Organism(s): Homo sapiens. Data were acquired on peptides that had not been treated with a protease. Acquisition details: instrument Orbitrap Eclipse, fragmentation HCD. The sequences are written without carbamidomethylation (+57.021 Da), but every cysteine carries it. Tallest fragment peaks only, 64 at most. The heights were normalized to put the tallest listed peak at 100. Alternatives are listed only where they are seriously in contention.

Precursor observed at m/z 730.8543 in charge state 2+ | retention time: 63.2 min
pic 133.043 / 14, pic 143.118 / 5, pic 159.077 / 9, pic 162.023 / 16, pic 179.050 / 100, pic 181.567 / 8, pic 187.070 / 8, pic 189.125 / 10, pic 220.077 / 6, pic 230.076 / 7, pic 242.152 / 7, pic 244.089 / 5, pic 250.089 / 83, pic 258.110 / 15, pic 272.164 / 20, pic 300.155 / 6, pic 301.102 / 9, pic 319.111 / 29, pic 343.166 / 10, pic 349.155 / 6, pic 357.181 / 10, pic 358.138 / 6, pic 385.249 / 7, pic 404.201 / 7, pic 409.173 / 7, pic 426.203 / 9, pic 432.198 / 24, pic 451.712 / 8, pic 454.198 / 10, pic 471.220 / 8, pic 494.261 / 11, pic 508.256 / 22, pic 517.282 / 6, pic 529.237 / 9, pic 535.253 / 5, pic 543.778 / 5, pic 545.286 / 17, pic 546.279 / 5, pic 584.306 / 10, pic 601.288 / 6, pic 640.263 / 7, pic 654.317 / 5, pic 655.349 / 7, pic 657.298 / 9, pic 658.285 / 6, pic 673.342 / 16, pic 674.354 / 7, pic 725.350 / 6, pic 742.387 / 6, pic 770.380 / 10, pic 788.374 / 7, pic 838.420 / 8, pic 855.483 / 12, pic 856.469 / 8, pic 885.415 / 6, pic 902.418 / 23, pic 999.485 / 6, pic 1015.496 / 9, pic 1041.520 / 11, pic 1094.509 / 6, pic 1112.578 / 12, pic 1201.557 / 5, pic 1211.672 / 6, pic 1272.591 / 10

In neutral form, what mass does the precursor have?
By the relation M = (m/z − 1.00728) × 2, M is 1459.694 Da.

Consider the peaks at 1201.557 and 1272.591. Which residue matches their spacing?
Between the peaks lies a gap of 71.034, matching alanine (A), for which the residue mass is 71.037.

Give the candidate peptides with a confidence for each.
#1 CSALLQDNIADAVA	99%

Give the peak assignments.
a1	133.043
y2	189.125
a2	220.077
y3-18	242.152
internal ADA	258.110
internal SAL	272.164
b3-18	301.102
b3	319.111
internal DNI	343.166
y4-18	357.181
internal QDN	358.138
internal SALL	385.249
a4	404.201
b4	432.198
b5	545.286
y7-18	655.349
b6	673.342
y8-18	770.380
b7	788.374
b8	902.418
b9	1015.496
b11	1201.557
b12	1272.591

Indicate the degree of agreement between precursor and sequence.
Against the calculated m/z of 730.8561, the error is -2.5 ppm.